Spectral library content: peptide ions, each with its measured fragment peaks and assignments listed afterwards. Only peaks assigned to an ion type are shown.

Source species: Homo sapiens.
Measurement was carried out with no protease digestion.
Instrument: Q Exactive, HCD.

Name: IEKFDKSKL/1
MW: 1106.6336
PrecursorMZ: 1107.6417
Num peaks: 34
84.081 4 immonium K-NH3
86.096 1 immonium L/I
216.133 3 int. KS
240.133 2 int. EK-H2O
243.135 3 b_2
244.129 2 int. DK
258.143 1 int. EK
260.197 2 y_2
344.229 7 int. KSK
347.229 2 y_3
371.229 8 b_3
391.197 9 int. KFD
459.257 5 int. DKSK
475.324 40 y_4
478.230 2 int. FDKS
490.303 2 a_4
500.288 4 b_4-H2O
518.297 17 b_4
519.294 12 int. KFDK
520.237 1 int. EKFD
590.350 22 y_5
615.313 1 b_5-H2O
633.324 39 b_5
737.418 18 y_6
743.412 3 b_6-H2O
761.418 65 b_6
830.442 6 b_7-H2O
847.503 2 y_7-H2O
848.450 45 b_7
865.512 32 y_7
958.534 5 b_8-H2O
976.546 100 b_8
994.557 13 y_8
1089.633 32 precursor-H2O
Assignment confidence: secure, 99%

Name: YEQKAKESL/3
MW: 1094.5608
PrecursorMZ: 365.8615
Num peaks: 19
84.045 14 immonium E-H2O
84.081 43 immonium K-NH3
86.097 81 immonium L/I
101.071 7 immonium Q
102.055 18 immonium E
132.102 23 y_1
136.076 100 immonium Y
201.124 5 y_2-H2O
219.134 7 y_2
265.118 14 a_2
359.860 14 precursor-H2O 3+
393.231 6 y_7-H2O 2+
393.723 11 y_7-NH3 2+
439.225 4 b_7 2+
457.751 32 y_8-H2O 2+
466.756 9 y_8 2+
476.272 5 y_4
547.310 7 y_5
675.405 5 y_6
Assignment confidence: secure, 99%